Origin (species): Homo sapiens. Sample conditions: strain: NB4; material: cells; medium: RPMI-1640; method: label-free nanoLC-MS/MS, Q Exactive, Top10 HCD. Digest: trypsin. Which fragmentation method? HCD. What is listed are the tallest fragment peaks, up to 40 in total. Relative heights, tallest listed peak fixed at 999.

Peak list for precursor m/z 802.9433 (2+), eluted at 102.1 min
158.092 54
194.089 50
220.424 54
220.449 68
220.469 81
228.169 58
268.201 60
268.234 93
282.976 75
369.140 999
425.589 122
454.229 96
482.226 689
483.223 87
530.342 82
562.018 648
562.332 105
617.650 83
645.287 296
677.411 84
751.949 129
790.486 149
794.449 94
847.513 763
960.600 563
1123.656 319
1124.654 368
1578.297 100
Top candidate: [Gln->pyro-Glu]-QEQLYLGLFNRLK
Probability correct: 99%
Modifications: cyclisation to pyroglutamate on the N-terminus; Calculated monoisotopic mass: 1603.8722 Da; Explained intensity: 71%; Backbone bonds with an ion: 7 of 12; Protein match: SWI/SNF-related matrix-associated actin-dependent regulator of chromatin subfamily A containing DEAD/H box 1 (SMARCAD1, Q9H4L7); Organism: Homo sapiens
Explained peaks: 530.34 (y4) | 677.41 (y5) | 790.49 (y6) | 847.51 (y7) | 960.60 (y8) | 1123.66 (y9) | 562.33 (y9++) | 369.14 (b3) | 482.23 (b4) | 645.29 (b5) | 454.23 (a4) | 1124.65 (y9 13C)